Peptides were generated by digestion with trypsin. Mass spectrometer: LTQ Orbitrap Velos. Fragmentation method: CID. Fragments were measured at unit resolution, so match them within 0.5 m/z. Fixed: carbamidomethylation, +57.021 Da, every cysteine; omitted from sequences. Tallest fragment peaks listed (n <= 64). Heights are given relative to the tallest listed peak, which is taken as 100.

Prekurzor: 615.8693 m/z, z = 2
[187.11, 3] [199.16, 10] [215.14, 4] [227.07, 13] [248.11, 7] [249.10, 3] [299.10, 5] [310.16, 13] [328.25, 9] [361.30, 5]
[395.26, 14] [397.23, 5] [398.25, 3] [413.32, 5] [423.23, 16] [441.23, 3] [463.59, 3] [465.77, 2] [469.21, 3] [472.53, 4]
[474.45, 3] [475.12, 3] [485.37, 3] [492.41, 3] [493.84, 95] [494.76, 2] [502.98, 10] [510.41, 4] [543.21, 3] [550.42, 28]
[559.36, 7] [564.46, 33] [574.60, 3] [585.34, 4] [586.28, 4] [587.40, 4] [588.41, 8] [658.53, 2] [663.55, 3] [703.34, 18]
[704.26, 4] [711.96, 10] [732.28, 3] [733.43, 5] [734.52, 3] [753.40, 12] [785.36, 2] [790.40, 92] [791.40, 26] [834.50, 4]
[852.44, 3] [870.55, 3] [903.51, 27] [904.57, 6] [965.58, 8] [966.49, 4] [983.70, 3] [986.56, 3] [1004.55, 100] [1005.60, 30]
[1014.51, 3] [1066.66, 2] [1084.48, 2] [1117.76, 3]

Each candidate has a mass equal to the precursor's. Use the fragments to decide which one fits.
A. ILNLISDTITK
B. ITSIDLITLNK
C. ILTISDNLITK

Choice C (ILTISDNLITK).

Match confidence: 99%
Annotated peaks: 199.16 -> a2 | 227.07 -> b2 | 248.11 -> y2 | 310.16 -> b3-H2O | 328.25 -> b3 | 361.30 -> y3 | 413.32 -> a4 | 423.23 -> b4-H2O | 441.23 -> b4 | 474.45 -> y4 | 493.84 -> y9-H2O(2+) | 502.98 -> y9(2+) | 510.41 -> b5-H2O | 550.42 -> y10-H2O(2+) | 559.36 -> y10(2+) | 588.41 -> y5 | 703.34 -> y6 | 704.26 -> y6 isotope | 790.40 -> y7 | 791.40 -> y7 isotope | 852.44 -> b8-H2O | 870.55 -> b8 | 903.51 -> y8 | 904.57 -> y8 isotope | 965.58 -> b9-H2O | 983.70 -> b9 | 986.56 -> y9-H2O | 1004.55 -> y9 | 1005.60 -> y9 isotope | 1066.66 -> b10-H2O | 1084.48 -> b10 | 1117.76 -> y10